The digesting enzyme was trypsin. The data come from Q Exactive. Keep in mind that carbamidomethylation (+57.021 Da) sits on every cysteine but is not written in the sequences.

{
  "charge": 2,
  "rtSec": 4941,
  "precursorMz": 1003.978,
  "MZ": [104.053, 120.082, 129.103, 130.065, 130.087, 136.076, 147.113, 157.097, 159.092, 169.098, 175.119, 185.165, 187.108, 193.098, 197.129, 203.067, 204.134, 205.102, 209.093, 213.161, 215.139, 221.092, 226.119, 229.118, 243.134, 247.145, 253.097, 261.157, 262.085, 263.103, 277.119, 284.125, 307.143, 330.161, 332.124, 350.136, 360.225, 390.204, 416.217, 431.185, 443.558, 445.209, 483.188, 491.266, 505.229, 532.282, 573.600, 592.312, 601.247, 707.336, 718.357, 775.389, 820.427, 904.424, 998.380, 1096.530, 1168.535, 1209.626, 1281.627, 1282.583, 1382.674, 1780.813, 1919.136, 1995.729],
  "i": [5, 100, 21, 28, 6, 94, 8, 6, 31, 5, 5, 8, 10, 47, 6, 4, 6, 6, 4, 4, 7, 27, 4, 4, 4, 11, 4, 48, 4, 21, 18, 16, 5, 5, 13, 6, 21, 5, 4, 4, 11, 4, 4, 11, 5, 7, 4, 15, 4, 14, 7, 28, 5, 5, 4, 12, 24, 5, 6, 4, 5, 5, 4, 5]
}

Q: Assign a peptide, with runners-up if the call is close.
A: GYFDSVELFELDTMVGGK (confidence 99%)

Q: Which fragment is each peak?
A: F immonium 120.082, Y immonium 136.076, y3 261.157, a2 193.098, b2 221.092, int. FD 263.103, y1-H2O 129.103, y4 360.225, int. FE 277.119, y6 592.312, y7 707.336, int. FDS-H2O 332.124, y10 1096.530, y5 491.266, y2-NH3 187.108, y1 147.113, int. EL-CO 215.139, y1-NH3 130.087, int. VG 157.097, int. FDS 350.136, y2 204.134, M immonium 104.053, int. ELF 390.204, y11 1209.626, y8 820.427, int. FELD 505.229, int. VE 229.118, int. DS 203.067, b4 483.188, int. EL 243.134